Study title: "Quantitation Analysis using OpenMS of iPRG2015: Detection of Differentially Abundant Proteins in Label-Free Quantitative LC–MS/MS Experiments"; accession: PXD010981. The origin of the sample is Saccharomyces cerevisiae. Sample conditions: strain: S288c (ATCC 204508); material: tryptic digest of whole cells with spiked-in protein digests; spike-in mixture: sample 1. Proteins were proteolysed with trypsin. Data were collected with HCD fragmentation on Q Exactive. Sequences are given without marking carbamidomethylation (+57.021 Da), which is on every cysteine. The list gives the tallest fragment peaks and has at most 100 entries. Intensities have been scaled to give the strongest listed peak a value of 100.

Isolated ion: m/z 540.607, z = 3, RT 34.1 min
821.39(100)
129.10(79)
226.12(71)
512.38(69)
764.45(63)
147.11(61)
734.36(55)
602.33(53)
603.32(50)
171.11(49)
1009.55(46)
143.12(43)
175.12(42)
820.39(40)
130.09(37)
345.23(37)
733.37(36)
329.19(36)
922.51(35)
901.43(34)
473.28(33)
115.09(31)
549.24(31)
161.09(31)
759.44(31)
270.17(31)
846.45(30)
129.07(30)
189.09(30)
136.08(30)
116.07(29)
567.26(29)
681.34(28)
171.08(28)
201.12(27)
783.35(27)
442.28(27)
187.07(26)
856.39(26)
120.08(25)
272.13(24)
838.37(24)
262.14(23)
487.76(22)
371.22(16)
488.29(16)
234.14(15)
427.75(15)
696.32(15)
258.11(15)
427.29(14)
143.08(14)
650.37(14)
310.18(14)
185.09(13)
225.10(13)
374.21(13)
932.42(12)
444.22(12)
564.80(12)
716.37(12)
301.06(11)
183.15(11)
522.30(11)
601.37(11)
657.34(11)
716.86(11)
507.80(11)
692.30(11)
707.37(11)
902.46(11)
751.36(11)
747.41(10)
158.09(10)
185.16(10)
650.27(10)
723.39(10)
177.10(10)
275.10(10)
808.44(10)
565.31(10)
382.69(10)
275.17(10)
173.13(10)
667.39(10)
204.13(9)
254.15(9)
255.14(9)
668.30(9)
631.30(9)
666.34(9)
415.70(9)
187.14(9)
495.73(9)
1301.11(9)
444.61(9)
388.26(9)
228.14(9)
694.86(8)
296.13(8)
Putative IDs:
* STTPSHSGTPQPLGPR | 0.99
Modified residues: none
Chemical formula: C68H110N22O24
Calculated mass: 1618.8063 Da
Bonds covered: 9 of 15
Protein match: Chromatin structure-remodeling complex subunit RSC2 (RSC2, Q06488)
Stretches of unproven order: S1-T2, T3-H6, G8-T9, G14-P15
Explained peaks:
158.09  y1-NH3
161.09  a2
171.08  b2-H2O
175.12  y1
189.09  b2
255.14  y2-NH3
262.14  a3
270.17  y5++
272.13  b3-H2O
329.19  y3
374.21  y7-NH3++
442.28  y4
522.30  y5-NH3
564.80  y11-H2O++
650.37  y6-NH3
657.34  y13-NH3++
667.39  y6
707.37  y14-H2O++
716.37  y14++
747.41  y7-NH3
764.45  y7
838.37  b9-H2O
856.39  b9
922.51  y9
1009.55  y10